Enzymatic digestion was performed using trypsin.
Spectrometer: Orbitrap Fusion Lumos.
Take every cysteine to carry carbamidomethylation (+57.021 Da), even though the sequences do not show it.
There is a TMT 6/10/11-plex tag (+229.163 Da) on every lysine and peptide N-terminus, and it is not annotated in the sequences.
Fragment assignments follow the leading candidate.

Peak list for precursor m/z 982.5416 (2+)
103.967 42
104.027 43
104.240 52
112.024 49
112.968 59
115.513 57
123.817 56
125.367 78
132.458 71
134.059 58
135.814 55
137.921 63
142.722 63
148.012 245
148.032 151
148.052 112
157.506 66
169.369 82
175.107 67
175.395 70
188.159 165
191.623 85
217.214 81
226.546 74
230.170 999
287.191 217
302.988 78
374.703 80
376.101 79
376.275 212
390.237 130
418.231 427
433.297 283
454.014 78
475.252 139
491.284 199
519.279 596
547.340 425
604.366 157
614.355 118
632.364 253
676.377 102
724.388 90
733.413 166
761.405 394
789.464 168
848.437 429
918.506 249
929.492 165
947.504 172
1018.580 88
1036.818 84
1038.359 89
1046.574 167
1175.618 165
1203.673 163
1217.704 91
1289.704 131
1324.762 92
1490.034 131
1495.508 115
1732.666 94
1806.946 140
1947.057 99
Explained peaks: 376.275 is y1, 433.297 is y2, 547.340 is y3, 676.377 is y4, 789.464 is y5, 918.506 is y6, 1203.673 is y9, 287.191 is b1, 418.231 is b2, 519.279 is b3, 632.364 is b4, 761.405 is b5, 848.437 is b6, 947.504 is b7, 1046.574 is b8, 1175.618 is b9, 614.355 is b4-H2O, 929.492 is b7-H2O, 390.237 is a2, 491.284 is a3, 604.366 is a4, 733.413 is a5, 1018.580 is a8, 230.170 is intact tag
Leading candidate: GMTLESVVELENGK
Est. probability: 99%
Mods: only the fixed ones | Precursor error: -0.8 ppm | Backbone bonds with an ion: 13 of 13 | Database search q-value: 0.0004